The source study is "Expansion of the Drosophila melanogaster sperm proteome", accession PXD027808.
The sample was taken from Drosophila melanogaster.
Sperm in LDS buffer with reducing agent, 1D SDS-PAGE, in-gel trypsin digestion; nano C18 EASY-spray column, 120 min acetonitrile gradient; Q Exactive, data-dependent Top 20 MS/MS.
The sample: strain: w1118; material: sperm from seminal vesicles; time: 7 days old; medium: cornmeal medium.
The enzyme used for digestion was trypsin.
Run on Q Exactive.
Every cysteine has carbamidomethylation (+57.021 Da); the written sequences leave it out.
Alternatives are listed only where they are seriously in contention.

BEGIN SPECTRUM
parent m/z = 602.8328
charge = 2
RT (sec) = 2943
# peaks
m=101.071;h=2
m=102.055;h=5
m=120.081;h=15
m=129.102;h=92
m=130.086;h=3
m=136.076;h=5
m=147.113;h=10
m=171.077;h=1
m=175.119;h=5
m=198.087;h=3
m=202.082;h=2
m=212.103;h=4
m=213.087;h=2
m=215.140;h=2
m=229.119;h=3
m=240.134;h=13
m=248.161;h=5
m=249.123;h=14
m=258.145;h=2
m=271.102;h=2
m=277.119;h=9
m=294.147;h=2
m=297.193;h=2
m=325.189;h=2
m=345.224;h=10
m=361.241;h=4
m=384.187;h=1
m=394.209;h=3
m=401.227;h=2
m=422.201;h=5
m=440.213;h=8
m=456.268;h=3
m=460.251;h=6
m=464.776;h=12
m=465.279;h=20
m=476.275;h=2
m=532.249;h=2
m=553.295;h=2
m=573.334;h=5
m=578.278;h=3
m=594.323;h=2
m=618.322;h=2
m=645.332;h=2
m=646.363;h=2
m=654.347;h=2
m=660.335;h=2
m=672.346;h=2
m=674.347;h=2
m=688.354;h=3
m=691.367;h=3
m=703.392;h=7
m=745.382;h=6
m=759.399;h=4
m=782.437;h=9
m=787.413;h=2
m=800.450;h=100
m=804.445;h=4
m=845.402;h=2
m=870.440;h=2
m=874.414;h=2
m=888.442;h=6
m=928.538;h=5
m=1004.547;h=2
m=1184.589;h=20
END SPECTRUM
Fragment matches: 102.055 = immonium E, 120.081 = immonium F, 129.102 = y1-H2O, 130.086 = y1-NH3, 147.113 = y1, 212.103 = internal PGG, 215.140 = internal LT, 229.119 = internal LD, 240.134 = internal EK-H2O, 248.161 = y2, 249.123 = a2, 258.145 = internal EK, 277.119 = b2, 325.189 = internal PGGL, 361.241 = y3, 440.213 = internal PGGLD, 456.268 = y9-NH3++, 464.776 = y9++, 476.275 = y4, 553.295 = internal PGGLDL, 594.323 = parent-NH3++, 703.392 = y7, 782.437 = y8-H2O, 800.450 = y8, 928.538 = y9
Proposed peptide: FEKPGGLDLTK 99%
Monoisotopic mass: 1203.6499 Da
Precursor mass error: +0.9 ppm
Explained intensity: 68%
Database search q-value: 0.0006
Taxon: Drosophila melanogaster